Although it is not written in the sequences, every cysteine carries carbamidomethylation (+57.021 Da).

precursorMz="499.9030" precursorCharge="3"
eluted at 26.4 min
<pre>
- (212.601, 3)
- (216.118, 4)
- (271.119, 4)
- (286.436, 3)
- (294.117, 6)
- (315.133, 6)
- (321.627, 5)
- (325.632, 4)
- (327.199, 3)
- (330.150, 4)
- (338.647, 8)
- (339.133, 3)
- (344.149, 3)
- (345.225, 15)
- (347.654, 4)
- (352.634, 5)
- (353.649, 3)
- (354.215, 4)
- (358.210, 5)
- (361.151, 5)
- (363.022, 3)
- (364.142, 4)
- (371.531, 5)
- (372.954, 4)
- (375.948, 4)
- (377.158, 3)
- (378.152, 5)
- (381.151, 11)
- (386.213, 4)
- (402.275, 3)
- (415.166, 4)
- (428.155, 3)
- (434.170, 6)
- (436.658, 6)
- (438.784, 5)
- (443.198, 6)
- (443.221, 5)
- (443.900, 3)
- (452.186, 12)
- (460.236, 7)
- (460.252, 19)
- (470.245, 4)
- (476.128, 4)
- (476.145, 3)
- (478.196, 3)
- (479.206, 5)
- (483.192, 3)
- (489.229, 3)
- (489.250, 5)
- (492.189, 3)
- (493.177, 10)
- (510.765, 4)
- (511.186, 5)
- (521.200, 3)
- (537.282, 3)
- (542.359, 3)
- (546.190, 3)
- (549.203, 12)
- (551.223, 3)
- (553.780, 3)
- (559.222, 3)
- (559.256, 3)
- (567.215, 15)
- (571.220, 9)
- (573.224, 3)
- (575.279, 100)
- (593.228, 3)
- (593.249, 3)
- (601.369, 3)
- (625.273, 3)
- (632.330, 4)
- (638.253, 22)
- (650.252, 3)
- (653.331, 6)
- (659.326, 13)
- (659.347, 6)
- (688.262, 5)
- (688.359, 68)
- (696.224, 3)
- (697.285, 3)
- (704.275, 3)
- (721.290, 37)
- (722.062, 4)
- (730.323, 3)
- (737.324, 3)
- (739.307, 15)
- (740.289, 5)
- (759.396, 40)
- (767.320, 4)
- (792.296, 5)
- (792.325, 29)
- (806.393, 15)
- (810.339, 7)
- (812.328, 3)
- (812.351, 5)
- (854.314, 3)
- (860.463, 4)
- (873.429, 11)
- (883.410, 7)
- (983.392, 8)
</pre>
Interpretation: DHQADATALDDLGR [99%]
Molecular formula: C60H96N20O25
Theoretical neutral mass: 1496.6855 Da
Precursor error: +1.1 ppm
Matched intensity: 54%
Bond coverage: 9 of 13
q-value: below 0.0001
Protein's organism: Caulobacter vibrioides
Neutral mass: 1496.687 Da
Order taken from the database: D1-Q3, L12-R14
Identified fragments:
575.279: y5
688.359: y6
759.396: y7
721.290: b7-H2O
792.325: b8-H2O
638.253: b6
460.252: y4
567.215: b5
345.225: y3
739.307: b7
549.203: b5-H2O
452.186: b4
381.151: b3
810.339: b8
315.133: int QAD
361.151: b7-H2O 2+
443.221: y4-NH3
860.463: y8
625.273: b12-NH3 2+

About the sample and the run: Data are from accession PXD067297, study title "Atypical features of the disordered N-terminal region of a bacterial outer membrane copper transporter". The sample was obtained from Caulobacter vibrioides NA1000. Recorded for this sample: strain: NA1000; medium: PYE. Digestion of the proteins employed trypsin. The measurements were made on timsTOF Pro.